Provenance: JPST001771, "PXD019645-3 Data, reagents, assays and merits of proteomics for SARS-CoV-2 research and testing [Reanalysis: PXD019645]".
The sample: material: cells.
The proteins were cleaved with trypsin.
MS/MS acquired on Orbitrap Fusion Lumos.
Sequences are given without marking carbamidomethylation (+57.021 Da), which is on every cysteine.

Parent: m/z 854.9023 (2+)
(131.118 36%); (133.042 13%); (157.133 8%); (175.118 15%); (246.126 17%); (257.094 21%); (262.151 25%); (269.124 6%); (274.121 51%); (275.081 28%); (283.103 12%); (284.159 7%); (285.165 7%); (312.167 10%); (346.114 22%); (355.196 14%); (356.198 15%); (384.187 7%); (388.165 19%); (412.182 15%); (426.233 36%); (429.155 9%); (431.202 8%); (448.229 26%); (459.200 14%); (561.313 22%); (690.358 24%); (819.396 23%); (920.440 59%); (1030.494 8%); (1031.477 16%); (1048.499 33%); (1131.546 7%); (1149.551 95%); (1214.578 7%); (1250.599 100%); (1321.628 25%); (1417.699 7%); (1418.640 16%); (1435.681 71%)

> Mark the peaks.
y10 at 1250.599, y9 at 1149.551, y12 at 1435.681, y7 at 920.440, b2 at 274.121, y8 at 1048.499, internal CN at 275.081, y3 at 448.229, y2 at 262.151, y11 at 1321.628, y5 at 690.358, y6 at 819.396, y4 at 561.313, b3 at 388.165, a2 at 246.126, y8-17 at 1031.477, y12-17 at 1418.640, y1 at 175.118, b4 at 459.200, immonium C(cam) at 133.042, y3-17 at 431.202, y8-18 at 1030.494, y9-18 at 1131.546

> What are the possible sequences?
LCNATTQTEELWSR [confident]

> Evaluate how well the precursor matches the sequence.
The error is +0.8 ppm relative to the theoretical m/z of 854.9016.

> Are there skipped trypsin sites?
No missed sites.